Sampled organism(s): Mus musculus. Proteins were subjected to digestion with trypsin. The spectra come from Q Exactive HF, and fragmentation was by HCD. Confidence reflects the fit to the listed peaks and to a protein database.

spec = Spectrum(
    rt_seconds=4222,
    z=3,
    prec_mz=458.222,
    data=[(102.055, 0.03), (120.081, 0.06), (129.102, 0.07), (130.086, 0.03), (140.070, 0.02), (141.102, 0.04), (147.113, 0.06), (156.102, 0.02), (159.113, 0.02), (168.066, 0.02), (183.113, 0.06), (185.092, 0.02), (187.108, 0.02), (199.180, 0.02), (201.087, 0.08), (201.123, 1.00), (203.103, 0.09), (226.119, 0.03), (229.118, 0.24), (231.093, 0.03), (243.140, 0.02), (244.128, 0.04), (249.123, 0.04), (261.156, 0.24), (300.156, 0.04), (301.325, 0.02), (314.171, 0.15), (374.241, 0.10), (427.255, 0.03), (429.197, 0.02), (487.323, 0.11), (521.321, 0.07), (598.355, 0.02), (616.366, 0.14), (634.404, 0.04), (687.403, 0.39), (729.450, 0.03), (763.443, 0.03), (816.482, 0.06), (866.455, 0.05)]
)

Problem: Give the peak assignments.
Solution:
102.055 immonium E
120.081 immonium F
129.102 y1-H2O
130.086 y1-NH3
147.113 y1
201.123 y2-NH3
203.103 a2
521.321 y4
634.404 y5
763.443 y6
866.455 y7

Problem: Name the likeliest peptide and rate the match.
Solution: TEEFCEIFRAK, 99%
Likely co-fragmented peptide: DLAELINK [z=2] - b2 229.118, y2 261.156, b3 300.156, y3 374.241, b4 429.197, y4 487.323, y5 616.366, y6 687.403